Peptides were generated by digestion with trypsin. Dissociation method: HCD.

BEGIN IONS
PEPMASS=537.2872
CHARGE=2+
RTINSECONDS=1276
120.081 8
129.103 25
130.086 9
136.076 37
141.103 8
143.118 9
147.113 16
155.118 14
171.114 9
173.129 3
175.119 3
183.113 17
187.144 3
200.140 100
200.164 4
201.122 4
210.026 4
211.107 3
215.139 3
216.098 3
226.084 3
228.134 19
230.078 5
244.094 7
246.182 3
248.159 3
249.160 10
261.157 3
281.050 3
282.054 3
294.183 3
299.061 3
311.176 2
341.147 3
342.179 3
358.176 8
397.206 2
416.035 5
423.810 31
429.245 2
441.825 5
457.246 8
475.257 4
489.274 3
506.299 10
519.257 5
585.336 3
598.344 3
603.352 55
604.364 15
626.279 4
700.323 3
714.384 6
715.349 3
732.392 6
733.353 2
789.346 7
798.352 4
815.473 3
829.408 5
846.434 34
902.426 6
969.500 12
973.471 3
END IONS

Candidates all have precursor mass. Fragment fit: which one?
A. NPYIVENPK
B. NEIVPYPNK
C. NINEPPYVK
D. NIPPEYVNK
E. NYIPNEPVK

NINEPPYVK, candidate C. The b and y ions that match come to 1 for A, 3 for B, 8 for C, 4 for D and 2 for E.

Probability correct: 99%
Ions assigned: 129.103: y1-H2O, 130.086: y1-NH3, 136.076: imm Y, 147.113: y1, 200.140: a2, 211.107: b2-NH3, 216.098: internal NE-CO, 226.084: internal NE-H2O, 228.134: b2, 244.094: internal NE, 246.182: y2, 341.147: internal NEP, 342.179: b3, 358.176: internal PPY, 457.246: internal PPYV, 489.274: y4-NH3, 506.299: y4, 603.352: y5, 714.384: y6-H2O, 732.392: y6, 829.408: y7-NH3, 846.434: y7
Likely interfering peptide: VALYNDSYK, 2+, precursor 536.77. Ions: 171.114: b2, 397.206: y3, 626.279: y5, 789.346: y6, 902.426: y7